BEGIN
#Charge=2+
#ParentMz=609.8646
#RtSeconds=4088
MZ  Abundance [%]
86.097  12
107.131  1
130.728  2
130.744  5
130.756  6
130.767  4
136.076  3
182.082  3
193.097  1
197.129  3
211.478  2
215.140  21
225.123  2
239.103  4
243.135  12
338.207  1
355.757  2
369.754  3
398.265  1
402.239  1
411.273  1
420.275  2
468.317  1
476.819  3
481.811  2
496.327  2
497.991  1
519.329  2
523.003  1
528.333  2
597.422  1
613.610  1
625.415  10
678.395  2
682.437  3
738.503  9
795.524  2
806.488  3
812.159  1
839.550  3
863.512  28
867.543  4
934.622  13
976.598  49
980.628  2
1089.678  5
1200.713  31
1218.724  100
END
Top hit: EIIGKRGIIGY - 99%
Intensity explained: 69% | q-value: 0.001 | Protein match: ATP synthase F(0) complex subunit g, mitochondrial (ATP5MG, O75964) | Protein positions: 91-101 | Precursor neutral mass: 1217.715 Da | Residues whose order the peaks leave open: R6-I8
Assigned peaks: 86.097 = Imm-L/I, 136.076 = Imm-Y, 182.082 = y(1), 215.140 = a(2), 225.123 = b(2)-H2O, 239.103 = y(2), 243.135 = b(2), 338.207 = b(3)-H2O, 481.811 = b(9)-H2O++, 519.329 = b(10)++, 678.395 = y(6), 806.488 = y(7), 839.550 = a(8), 863.512 = y(8), 867.543 = b(8), 976.598 = y(9), 980.628 = b(9), 1089.678 = y(10), 1218.724 = precursor

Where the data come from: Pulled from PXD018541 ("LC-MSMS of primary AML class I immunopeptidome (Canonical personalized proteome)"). Taxonomy: Homo sapiens. Sample conditions: material: xenograft tumor from NSG mouse; clinical group: acute myeloid leukemia; extract: MHC class I peptides. Note that the peptides were measured with no protease digestion. The data come from Q Exactive HF.